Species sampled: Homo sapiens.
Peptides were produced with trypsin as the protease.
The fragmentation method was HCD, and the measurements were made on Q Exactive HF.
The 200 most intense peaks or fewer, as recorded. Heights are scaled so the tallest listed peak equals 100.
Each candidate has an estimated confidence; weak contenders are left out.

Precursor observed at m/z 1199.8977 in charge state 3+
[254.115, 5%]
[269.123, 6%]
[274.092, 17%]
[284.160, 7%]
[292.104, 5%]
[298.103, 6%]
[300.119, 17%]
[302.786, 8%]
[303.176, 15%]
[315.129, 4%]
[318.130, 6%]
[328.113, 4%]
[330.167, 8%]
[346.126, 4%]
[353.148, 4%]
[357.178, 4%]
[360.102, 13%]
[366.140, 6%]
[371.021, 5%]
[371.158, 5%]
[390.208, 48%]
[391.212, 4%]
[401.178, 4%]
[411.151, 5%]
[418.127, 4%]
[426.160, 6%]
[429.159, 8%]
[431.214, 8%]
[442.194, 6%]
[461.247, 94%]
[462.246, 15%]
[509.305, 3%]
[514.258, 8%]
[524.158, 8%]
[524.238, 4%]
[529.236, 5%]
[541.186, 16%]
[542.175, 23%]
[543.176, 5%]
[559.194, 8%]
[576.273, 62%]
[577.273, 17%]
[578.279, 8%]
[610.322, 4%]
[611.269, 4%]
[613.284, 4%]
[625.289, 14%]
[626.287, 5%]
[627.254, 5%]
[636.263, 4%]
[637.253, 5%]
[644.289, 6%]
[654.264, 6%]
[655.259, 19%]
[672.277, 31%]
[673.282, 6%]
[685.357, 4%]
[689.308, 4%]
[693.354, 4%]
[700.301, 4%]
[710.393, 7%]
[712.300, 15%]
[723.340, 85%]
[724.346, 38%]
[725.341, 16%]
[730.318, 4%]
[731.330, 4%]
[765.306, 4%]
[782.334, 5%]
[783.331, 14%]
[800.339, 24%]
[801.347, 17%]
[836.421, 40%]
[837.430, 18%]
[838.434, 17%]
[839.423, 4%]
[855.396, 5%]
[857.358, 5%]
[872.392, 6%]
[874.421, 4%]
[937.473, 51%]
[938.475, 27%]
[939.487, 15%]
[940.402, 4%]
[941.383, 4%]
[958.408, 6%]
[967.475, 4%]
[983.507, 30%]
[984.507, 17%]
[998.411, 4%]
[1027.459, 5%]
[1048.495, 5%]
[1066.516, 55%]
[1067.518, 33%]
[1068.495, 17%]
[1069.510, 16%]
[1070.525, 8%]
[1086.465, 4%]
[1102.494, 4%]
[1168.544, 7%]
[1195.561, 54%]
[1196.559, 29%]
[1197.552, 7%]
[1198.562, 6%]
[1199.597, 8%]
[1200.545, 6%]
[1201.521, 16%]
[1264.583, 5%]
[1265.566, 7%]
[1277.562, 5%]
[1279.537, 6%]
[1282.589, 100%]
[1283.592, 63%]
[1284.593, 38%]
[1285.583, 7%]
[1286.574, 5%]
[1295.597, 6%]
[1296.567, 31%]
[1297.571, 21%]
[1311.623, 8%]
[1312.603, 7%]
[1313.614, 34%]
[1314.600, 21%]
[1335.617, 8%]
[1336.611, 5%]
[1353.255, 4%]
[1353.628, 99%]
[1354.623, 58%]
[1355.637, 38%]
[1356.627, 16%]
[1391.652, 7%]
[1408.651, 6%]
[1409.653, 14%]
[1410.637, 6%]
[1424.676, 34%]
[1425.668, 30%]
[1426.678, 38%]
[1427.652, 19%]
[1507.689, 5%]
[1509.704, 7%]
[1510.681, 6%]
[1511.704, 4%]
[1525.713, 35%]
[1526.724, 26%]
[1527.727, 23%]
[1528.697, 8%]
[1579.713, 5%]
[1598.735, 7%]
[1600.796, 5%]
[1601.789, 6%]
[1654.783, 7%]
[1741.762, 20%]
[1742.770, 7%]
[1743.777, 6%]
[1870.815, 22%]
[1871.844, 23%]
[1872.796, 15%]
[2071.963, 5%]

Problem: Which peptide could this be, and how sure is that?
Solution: QADEDIQGTQNLLTSIESETAASEETLFN[+0.9840]ASQR
Match probability: 0.99

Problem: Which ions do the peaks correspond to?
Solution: 1282.589: y(11) | 1353.628: y(12) | 461.247: y(4) | 723.340: y(6) | 1283.592: y(11) isotope | 576.273: y(5) | 1354.623: y(12) isotope | 1066.516: y(9) | 1195.561: y(10) | 937.473: y(8) | 390.208: y(3) | 836.421: y(7) | 724.346: y(6) isotope | 1284.593: y(11) 2nd isotope | 1355.637: y(12) 2nd isotope | 1426.678: b(13) | 1525.713: y(14) | 1424.676: y(13) | 1313.614: b(12) | 1067.518: y(9) isotope | 672.277: b(6) | 1296.567: b(12)-NH3 | 1425.668: y(13) isotope | 1196.559: y(10) isotope | 938.475: y(8) isotope | 1526.724: y(14) isotope | 800.339: b(7) | 1527.727: y(14) 2nd isotope | 542.175: b(5)-NH3 | 1870.815: y(17) | 1297.571: b(12)-NH3 isotope | 1741.762: y(16) | 655.259: b(6)-NH3 | 837.430: y(7) isotope | 300.119: internal SET-H2O | 801.347: b(7) isotope | 838.434: y(7) 2nd isotope | 577.273: y(5) isotope | 541.186: b(5)-H2O | 303.176: y(2) | 939.487: y(8) 2nd isotope | 462.246: y(4) isotope | 1409.653: b(13)-NH3 | 360.102: internal DED | 1335.617: y(12)-H2O | 559.194: b(5) | 578.279: y(5) 2nd isotope | 330.167: internal SIE | 1311.623: y(24)-H2O(2+) | 431.214: internal TSIE | 1742.770: y(16) isotope | 1509.704: b(14)-H2O | 1265.566: y(11)-NH3 | 673.282: b(6) isotope | 958.408: b(9) | 1510.681: b(14)-NH3 | 654.264: b(6)-H2O | 644.289: a(6) | 1295.597: b(12)-H2O | 298.103: b(3)-NH3 | 1743.777: y(16) 2nd isotope | 426.160: b(4)-H2O | 318.130: internal SET | 1408.651: b(13)-H2O | 1507.689: y(14)-H2O | 1264.583: y(11)-H2O | 543.176: b(5)-NH3 isotope | 1027.459: y(19)-NH3(2+) | 1336.611: y(12)-H2O isotope | 1048.495: y(9)-H2O | 782.334: b(7)-H2O | 857.358: b(8) | 1511.704: y(28)-NH3(2+) | 941.383: b(9)-NH3 | 1086.465: b(10) | 328.113: internal ESE-H2O | 357.178: internal DIQ | 315.129: b(3) | 940.402: b(9)-H2O | 401.178: internal GTQN | 346.126: internal ESE | 391.212: y(3) isotope

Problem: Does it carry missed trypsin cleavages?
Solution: No missed cleavages.